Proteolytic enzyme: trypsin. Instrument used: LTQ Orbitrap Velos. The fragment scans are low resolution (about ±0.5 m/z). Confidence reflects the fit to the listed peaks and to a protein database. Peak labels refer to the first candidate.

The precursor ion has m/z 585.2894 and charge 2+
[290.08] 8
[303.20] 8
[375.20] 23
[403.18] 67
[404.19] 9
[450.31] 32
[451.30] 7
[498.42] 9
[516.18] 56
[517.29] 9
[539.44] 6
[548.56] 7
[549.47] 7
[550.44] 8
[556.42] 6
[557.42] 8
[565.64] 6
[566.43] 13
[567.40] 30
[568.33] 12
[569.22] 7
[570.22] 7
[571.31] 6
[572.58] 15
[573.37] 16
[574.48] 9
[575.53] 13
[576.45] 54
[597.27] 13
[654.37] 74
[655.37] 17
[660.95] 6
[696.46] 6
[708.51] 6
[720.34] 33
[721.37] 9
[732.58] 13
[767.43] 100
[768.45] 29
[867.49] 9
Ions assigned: 303.20 [y2 +QR], 450.31 [y3 +F], 597.27 [y4 +F], 654.37 [y5 +G], 767.43 [y6 +L], 403.18 [b3 +[+42.0106]-M[+15.9949]NV], 516.18 [b4 +L], 573.37 [b5 +G], 720.34 [b6 +F], 867.49 [b7 +F], 375.20 [a3], 576.45 [parent-H2O++], 404.19 [b3 iso1], 451.30 [y3 iso1], 517.29 [b4 iso1], 655.37 [y5 iso1], 721.37 [b6 iso1], 768.45 [y6 iso1]
First choice: [+42.0106]-M[+15.9949]NVLGFFQR
Conf.: very strong
Other candidates: nothing close
Elemental formula: C53H80N14O14S
Monoisotopic mass: 1168.5699 Da
Precursor error: -4.8 ppm
Intensity explained: 73%
Cleavages seen: 5 of 8
Precursor neutral mass: 1168.564 Da
Order taken from the database: M1-V3, Q8-R9